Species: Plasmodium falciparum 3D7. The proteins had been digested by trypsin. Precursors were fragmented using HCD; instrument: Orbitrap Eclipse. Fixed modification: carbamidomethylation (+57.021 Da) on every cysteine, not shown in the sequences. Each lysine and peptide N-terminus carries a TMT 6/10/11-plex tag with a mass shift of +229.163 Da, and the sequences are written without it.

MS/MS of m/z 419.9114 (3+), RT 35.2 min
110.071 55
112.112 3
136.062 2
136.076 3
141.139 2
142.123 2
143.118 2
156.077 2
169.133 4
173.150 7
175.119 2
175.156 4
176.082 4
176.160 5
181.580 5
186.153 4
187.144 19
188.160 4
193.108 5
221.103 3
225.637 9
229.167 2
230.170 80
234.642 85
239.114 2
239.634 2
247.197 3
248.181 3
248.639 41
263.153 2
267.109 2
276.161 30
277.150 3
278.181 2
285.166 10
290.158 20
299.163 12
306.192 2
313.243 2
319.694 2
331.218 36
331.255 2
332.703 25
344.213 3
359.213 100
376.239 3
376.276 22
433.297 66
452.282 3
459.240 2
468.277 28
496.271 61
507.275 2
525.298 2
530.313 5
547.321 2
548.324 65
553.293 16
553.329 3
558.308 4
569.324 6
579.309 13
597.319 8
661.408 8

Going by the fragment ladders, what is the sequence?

Taking the precursor at m/z 419.9114 with its charge of 3+, we get a neutral mass of 1256.712 Da.

Stepping through the y ions from the C-terminus, beginning from water plus a proton (19.018):
y1 376.276: +357.258 = K(+229.16)
y2 433.297: +57.021 = G
y3 548.324: +115.027 = D
y4 661.408: +113.084 = L/I
What remains between the final y ion and the whole peptide (MH+)? 596.31 = a stretch that the mass alone does not identify

b series | from N-terminus | start H+ (1.007):
b1 359.213: +358.206 = E with the terminal +229.16
b2 496.271: +137.058 = H
b3 597.319: +101.048 = T

Match: EHTIDGK, calculated mass 1256.713 Da. Telling L from I takes more than these masses.

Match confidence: 99%
Matched peaks:
ion	m/z
immonium H	110.071
internal HT-H2O	221.103
tag ion	230.170
internal HT	239.114
b2-H2O(2+)	239.634
b2(2+)	248.639
b3-H2O(2+)	290.158
b3(2+)	299.163
a1	331.218
b1	359.213
y1	376.276
y2	433.297
a2	468.277
b2	496.271
y3-H2O	530.313
y3	548.324
a3	569.324
b3-H2O	579.309
b3	597.319
y4	661.408